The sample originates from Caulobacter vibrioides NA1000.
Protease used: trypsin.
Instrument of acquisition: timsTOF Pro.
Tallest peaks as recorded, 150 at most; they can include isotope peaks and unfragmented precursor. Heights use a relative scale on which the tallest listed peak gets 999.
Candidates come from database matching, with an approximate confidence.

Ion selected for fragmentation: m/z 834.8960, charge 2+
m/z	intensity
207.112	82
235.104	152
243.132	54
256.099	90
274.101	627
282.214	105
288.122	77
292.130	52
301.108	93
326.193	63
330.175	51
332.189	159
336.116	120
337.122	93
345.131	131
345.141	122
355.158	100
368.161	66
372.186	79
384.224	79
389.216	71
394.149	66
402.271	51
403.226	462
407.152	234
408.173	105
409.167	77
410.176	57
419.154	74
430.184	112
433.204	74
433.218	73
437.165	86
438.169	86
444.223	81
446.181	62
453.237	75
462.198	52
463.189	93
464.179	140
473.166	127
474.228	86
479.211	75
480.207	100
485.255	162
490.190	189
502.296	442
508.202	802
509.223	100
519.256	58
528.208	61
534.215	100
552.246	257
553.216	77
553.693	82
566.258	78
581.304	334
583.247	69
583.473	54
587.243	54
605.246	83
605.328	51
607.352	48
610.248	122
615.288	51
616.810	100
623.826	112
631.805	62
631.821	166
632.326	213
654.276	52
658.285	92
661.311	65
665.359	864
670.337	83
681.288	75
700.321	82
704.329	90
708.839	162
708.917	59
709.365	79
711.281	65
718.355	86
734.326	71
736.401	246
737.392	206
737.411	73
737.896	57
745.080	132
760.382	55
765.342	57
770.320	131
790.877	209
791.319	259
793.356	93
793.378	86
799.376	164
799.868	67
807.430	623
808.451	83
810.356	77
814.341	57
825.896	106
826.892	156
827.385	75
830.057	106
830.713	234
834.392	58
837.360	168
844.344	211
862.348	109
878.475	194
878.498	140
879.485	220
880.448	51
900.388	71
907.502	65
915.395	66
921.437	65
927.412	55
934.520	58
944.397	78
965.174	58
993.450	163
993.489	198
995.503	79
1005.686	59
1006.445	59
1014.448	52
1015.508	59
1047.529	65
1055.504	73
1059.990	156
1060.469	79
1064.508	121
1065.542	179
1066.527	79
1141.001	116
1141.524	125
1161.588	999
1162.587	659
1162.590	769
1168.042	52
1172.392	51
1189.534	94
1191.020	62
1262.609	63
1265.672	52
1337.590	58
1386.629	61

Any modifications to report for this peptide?
No, nothing to report.

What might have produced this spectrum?
AYGDTPADAAAYVANAK
ID confidence: 99%

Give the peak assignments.
332.189 y_3 | 403.226 y_4 | 502.296 y_5 | 665.359 y_6 | 736.401 y_7 | 807.430 y_8 | 878.475 y_9 | 993.489 y_10 | 1161.588 y_12 | 581.304 y_12(2+) | 1262.609 y_13 | 631.821 y_13(2+) | 799.376 y_16(2+) | 235.104 b_2 | 292.130 b_3 | 407.152 b_4 | 508.202 b_5 | 605.246 b_6 | 791.319 b_8 | 862.348 b_9 | 1337.590 b_14 | 708.839 y_15-H2O(2+) | 790.877 y_16-NH3(2+) | 490.190 b_5-H2O | 587.243 b_6-H2O | 658.285 b_7-H2O | 844.344 b_9-H2O | 915.395 b_10-H2O | 207.112 a_2 | 480.207 a_5 | 825.896 precursor-H2O(2+) | 274.101 internal-GDT | 336.116 internal-YGD | 355.158 internal-PADA | 437.165 internal-YGDT | 632.326 y_13(2+) M+1 | 737.411 y_7 M+1 | 1162.587 y_12 M+1 | 1162.590 y_12 M+1

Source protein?
Alpha-N-acetylglucosaminidase (CCNA_00574, A0A0H3C518), residues 657 to 673.

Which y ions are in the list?
y3, y4, y5, y6, y7, y8, y9, y10, y12, y13 and y16.